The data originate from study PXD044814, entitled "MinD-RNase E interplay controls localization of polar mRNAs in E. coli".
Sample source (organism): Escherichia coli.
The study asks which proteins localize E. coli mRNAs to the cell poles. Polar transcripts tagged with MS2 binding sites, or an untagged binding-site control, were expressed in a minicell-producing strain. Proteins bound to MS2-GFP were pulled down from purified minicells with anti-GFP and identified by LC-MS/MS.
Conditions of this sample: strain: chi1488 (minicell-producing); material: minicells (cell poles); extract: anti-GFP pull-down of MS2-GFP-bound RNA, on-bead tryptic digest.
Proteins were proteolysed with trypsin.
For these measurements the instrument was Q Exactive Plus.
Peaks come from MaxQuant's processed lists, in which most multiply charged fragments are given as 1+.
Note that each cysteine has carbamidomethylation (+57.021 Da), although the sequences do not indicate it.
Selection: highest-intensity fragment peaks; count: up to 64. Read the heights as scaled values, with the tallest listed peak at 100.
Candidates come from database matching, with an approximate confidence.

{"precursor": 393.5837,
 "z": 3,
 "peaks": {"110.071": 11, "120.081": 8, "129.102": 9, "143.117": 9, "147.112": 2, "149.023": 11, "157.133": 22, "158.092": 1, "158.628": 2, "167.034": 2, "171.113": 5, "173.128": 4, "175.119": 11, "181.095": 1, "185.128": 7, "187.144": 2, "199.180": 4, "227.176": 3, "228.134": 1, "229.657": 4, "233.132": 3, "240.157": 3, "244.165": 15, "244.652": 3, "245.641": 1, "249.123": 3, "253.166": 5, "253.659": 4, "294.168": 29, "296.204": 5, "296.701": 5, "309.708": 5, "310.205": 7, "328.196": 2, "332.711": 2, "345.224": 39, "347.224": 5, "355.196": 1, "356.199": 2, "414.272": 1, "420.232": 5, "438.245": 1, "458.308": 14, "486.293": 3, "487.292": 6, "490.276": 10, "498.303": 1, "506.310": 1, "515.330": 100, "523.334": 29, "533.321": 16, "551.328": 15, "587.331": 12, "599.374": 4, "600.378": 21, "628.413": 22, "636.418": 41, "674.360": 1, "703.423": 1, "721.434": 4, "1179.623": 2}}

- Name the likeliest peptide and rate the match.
  HKATLLGLGLR
Est. probability: 99%

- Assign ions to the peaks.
  y5 (515.330) | y3 (345.224) | a5 (523.334) | y6 (628.413) | b5-H2O (533.321) | b5 (551.328) | y4 (458.308) | y1 (175.119) | immonium H (110.071) | internal LG-CO (143.117) | b4-H2O (420.232) | internal LG (171.113) | internal LL-CO (199.180) | y4 2+ (229.657) | b7 (721.434) | internal LL (227.176) | y3-NH3 (328.196) | b6 2+ (332.711) | y5-NH3 (498.303) | b4 (438.245) | internal GLG (228.134) | y1-NH3 (158.092) | internal KATL (414.272) | b7-H2O (703.423)

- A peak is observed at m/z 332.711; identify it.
  It is b6 2+ at m/z 332.711: the first 6 residues (HKATLL), charge 2+.

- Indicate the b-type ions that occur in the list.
  b4, b5, b6 and b7.

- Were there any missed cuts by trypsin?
  The peptide has 1, after K2.

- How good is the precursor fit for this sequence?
  theoretical_mz=393.5838; error=-0.2 ppm.